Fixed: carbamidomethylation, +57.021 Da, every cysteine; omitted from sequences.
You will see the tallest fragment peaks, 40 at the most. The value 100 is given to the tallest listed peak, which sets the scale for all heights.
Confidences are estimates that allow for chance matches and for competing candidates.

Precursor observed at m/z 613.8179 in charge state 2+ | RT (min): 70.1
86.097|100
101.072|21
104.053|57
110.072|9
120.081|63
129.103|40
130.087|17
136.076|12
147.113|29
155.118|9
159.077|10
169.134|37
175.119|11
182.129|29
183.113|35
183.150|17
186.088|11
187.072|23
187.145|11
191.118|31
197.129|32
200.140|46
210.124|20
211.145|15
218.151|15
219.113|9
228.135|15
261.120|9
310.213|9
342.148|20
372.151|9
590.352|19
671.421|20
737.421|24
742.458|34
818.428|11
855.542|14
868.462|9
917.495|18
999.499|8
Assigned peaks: y1 +K (147.113), y2 +A (218.151), y6 (590.352), y7 +F (737.421), y8 +M (868.462), y9 +M (999.499), b2 +QV (228.135), y1-H2O (129.103), y1-NH3 (130.087), b2-H2O (210.124), b3-NH3 (342.148), a1 (101.072), a2 (200.140), int(SA) (159.077), L/I immonium (86.097), M immonium (104.053), F immonium (120.081)
ID: QVMMFSATLAK (0.99)
Formula: C54H91N13O15S2 | Error: +1.1 ppm | Bond coverage: 6 of 10 | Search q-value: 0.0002 | Residues the ladder does not order: Q1-V2, S6-L9

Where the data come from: Enzyme used for proteolysis: trypsin. The measurements were made on Q Exactive.